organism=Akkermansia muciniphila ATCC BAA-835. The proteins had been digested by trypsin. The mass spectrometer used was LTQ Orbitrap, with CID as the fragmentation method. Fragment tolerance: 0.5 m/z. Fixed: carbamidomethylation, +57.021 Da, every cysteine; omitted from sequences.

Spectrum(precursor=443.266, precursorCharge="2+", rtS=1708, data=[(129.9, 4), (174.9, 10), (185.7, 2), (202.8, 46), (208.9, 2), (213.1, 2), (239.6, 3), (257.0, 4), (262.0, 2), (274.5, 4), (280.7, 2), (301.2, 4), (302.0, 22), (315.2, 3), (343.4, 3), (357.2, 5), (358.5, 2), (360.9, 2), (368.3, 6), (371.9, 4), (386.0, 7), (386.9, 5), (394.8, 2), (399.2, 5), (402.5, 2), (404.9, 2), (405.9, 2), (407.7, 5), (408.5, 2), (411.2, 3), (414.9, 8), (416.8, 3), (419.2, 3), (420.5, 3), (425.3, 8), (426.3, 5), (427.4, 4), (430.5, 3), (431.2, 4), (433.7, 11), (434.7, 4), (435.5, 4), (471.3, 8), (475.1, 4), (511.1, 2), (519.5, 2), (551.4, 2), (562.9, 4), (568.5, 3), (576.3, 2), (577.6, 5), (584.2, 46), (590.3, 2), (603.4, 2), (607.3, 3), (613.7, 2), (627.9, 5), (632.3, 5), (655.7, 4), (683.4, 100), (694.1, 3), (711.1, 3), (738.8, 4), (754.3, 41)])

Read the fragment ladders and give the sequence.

From precursor m/z 443.266 and charge 2+, the neutral mass comes to 884.517 Da.

y series | from C-terminus | start H2O + H+ (19.018):
y 357.2: +338.2 = a gap of unknown composition
y 584.2: +227.0 = possibly A + R, or K/Q + V, or L/I + N (order not shown)
y 683.4: +99.2 = V
y 754.3: +70.9 = A
Subtracting the last y ion from MH+: 131.2 = M

We read the b series from the N-terminus, starting from a proton (1.007):
b2 202.8: +201.8 = possibly A + M, or D + S, or T + T (order not shown)
b3 302.0: +99.2 = V
b4 414.9: +112.9 = L/I

Joining the ladders at b 414.9 and y 357.2: 114.4 = N

So far the sequence reads MAVLN{338.2}, with masses in place of the unread parts. Mass does not tell L from I, so L stands for either.

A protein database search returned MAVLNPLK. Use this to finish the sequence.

- PLK: calculated 338.232, observed 338.2
Peptide mass: 884.515 Da (calculated).

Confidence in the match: very high
Annotated peaks: {"a2": 174.9, "b2": 202.8, "b3": 302.0, "y3": 357.2, "b4": 414.9, "b5-H2O": 511.1, "y5": 584.2, "y6": 683.4, "y7": 754.3}